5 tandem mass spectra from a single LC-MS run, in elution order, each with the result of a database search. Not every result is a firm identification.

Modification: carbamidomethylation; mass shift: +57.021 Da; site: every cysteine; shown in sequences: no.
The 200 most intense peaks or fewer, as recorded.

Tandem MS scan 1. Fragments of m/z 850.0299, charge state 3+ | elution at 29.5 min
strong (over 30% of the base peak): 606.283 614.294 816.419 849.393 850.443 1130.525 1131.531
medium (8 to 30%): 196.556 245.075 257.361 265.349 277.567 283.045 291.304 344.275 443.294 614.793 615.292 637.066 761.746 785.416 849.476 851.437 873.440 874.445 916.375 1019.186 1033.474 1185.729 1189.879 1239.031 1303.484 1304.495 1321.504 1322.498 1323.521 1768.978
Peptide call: DKDSDKEDEDSGPPCGPISTNER [0.90]
PTMs: only the fixed ones
Calculated monoisotopic mass: 2547.0667 Da
Backbone bonds with an ion: 6 of 22
Protein: Proteasome activator complex subunit 1 (PSME1, A0A671VJV3)
Taxon: Sparus aurata
Fragment matches: 245.075 internal-ED; 606.283 y5; 614.294 y11++; 614.793 y11++ isotope; 615.292 y11++ 2nd isotope; 816.419 y7; 873.440 y8; 874.445 y8 isotope; 1033.474 y9; 1130.525 y10; 1131.531 y10 isotope; 1303.484 b12-H2O; 1304.495 b12-H2O isotope; 1321.504 b12; 1322.498 b12 isotope

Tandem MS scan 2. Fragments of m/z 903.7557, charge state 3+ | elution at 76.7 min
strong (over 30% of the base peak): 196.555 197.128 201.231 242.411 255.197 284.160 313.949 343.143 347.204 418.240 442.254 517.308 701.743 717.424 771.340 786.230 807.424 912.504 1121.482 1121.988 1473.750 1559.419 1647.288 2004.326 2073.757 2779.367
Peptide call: AIPVSPSALDDDEDEDEGHTVVATAR [0.60]
Fragment matches: 284.160 internal-PVS; 347.204 y3; 418.240 y4; 517.308 y5; 717.424 y7; 1121.482 y21++; 1121.988 y21++ isotope

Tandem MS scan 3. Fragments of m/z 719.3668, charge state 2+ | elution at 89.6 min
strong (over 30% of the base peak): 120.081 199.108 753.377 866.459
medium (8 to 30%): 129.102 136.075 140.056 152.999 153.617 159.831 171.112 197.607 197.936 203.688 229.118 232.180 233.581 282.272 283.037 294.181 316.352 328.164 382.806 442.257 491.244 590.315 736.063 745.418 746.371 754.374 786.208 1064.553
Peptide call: EPFPTIYVESQK [0.90]
PTMs: none
Calculated monoisotopic mass: 1436.7187 Da
Backbone bonds with an ion: 5 of 11
Protein: Asparagine--tRNA ligase, cytoplasmic (NARS1, A0A671V220)
Taxon: Sparus aurata
Fragment matches: 120.081 F immonium; 129.102 y1-H2O; 136.075 Y immonium; 199.108 a2; 229.118 internal-VE; 491.244 y4; 590.315 y5; 753.377 y6; 754.374 y6 isotope; 866.459 y7; 1064.553 y9

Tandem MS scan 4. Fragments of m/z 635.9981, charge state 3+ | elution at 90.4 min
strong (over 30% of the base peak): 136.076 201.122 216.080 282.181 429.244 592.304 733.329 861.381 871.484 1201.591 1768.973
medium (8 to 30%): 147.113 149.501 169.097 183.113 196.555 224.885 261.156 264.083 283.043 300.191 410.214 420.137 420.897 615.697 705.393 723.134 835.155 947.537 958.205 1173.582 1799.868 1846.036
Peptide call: ARDDFQQVIQLYPANK [0.90]
PTMs: none
Calculated monoisotopic mass: 1904.9745 Da
Backbone bonds with an ion: 7 of 15
Protein: peptidylprolyl isomerase (FKBP4, A0A671VNT5)
Taxon: Sparus aurata
Fragment matches: 136.076 Y immonium; 147.113 y1; 261.156 y2; 429.244 y4; 592.304 y5; 705.393 y6; 733.329 b6; 861.381 b7; 1201.591 b10

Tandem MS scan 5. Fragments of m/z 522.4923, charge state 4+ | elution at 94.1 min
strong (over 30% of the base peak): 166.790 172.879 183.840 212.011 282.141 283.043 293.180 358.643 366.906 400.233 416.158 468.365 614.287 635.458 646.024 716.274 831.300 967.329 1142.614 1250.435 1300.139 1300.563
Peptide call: DNIRDITDSLIDHCEDR [0.60]
Fragment matches: 358.643 y5++; 416.158 y6++; 614.287 b5; 716.274 y5; 831.300 y6

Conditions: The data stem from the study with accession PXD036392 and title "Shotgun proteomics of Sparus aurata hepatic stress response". Sample from Sparus aurata. Sample details: material: liver; trial: overcrowding; time: 54 days. Protein digestion was performed with trypsin. Run on Q Exactive.